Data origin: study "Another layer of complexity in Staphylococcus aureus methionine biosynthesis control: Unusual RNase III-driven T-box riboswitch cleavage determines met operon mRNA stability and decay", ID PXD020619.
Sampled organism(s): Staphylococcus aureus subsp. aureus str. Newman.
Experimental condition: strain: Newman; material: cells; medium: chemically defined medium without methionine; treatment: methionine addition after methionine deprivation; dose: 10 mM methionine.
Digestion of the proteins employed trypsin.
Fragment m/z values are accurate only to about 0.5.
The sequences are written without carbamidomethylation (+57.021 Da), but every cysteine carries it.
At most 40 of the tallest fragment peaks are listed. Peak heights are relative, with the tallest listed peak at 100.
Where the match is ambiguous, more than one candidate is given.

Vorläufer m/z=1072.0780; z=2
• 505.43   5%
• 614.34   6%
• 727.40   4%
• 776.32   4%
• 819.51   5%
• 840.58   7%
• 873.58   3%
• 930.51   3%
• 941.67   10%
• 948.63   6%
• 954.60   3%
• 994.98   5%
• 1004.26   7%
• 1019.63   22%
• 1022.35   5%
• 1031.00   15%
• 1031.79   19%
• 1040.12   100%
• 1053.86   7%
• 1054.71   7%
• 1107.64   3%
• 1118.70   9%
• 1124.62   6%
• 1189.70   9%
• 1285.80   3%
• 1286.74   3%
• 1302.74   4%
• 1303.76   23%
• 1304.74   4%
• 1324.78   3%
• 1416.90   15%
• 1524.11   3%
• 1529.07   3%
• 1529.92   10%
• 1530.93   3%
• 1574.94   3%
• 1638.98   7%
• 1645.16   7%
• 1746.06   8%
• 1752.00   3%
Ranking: {"M[Oxidation]NK[Label:13C(6)15N(2)]TDLINAVAEQADLTK[Label:13C(6)15N(2)]K[Label:13C(6)15N(2)]": "near certain"}
PTMs: oxidation on M1, a heavy SILAC label on K3, a heavy SILAC label on K18 and a heavy SILAC label on K19 | Molecular formula: C71[13C]18H155N19[15N]6O32S | Theoretical neutral mass: 2142.1417 Da | Mass error: -0.1 ppm | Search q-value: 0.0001 | Protein match: DNA-binding protein HU (hup, Q99U17) | Position in protein: 1-19 | Taxon: Staphylococcus aureus | Residues the ladder does not order: M1-N2, T4-D5, Q13-D15, T17-K19
Ions assigned: y4 505.43; b5 614.34; b6 727.40; y7 819.51; b7 840.58; y16^2 873.58; y8-H2O 930.51; y17^2 941.67; y8 948.63; b8 954.60; y9 1019.63; b10-NH3 1107.64; y10 1118.70; b10 1124.62; y11 1189.70; y12-H2O 1285.80; y12 1303.76; y12 iso1 1304.74; b12 1324.78; y13 1416.90; y14 1529.92; y14 iso1 1530.93; b15 1638.98; y16 1746.06; b16 1752.00